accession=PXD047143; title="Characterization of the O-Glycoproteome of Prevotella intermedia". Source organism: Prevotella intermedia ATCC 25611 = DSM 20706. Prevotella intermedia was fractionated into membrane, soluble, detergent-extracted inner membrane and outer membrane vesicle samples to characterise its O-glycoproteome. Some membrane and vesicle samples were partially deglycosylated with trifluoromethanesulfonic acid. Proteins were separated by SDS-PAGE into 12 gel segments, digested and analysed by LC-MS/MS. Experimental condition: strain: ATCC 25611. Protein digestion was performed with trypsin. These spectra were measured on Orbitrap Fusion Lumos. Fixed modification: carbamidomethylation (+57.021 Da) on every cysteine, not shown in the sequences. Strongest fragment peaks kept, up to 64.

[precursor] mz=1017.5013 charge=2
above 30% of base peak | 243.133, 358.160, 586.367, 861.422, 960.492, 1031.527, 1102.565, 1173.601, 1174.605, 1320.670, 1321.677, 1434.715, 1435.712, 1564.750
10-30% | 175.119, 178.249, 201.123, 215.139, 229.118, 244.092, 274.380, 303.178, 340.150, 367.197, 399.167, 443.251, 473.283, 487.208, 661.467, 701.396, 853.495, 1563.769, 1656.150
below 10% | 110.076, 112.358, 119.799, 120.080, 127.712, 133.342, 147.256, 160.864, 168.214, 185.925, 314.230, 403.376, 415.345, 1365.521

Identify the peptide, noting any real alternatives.
  LEDIENFAAAVCDLGIGAR | confident

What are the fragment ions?
  120.080 imm(F)
  175.119 y1
  201.123 int DI-CO
  215.139 a2
  229.118 int DI
  243.133 b2
  244.092 int EN
  303.178 y3
  340.150 b3-H2O
  358.160 b3
  473.283 y5
  586.367 y6
  701.396 y7
  861.422 y8
  960.492 y9
  1031.527 y10
  1102.565 y11
  1320.670 y13
  1321.677 y13 M+1
  1434.715 y14
  1435.712 y14 M+1
  1563.769 y15

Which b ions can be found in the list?
b2 and b3.

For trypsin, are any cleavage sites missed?
Missed cleavages: none.

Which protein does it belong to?
Tyrosine recombinase XerC (xerD, A0A0S3UJJ5), residues 56 to 74 (other genes whose proteins hold it: 1).